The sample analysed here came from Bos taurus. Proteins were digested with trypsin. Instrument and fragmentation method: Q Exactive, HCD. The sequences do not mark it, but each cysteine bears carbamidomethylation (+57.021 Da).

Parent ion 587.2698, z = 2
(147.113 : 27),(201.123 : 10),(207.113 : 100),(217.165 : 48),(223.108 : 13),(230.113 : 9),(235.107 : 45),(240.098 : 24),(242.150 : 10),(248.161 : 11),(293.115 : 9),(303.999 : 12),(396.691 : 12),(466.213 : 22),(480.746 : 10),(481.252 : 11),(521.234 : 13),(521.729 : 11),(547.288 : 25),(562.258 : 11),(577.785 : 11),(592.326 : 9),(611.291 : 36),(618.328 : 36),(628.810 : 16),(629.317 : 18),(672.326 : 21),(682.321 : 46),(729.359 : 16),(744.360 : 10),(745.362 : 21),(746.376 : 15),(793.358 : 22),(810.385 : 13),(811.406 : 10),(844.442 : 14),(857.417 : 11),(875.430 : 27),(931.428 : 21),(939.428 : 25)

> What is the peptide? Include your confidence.
- AYEQAGM[Oxidation]M[Oxidation]LK - 99%

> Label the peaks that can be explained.
147.113,y1
611.291,y5
682.321,y6
810.385,y7
939.428,y8
235.107,b2
547.288,y5-CH4SO
618.328,y6-CH4SO
793.358,y7-NH3
875.430,y8-CH4SO
207.113,a2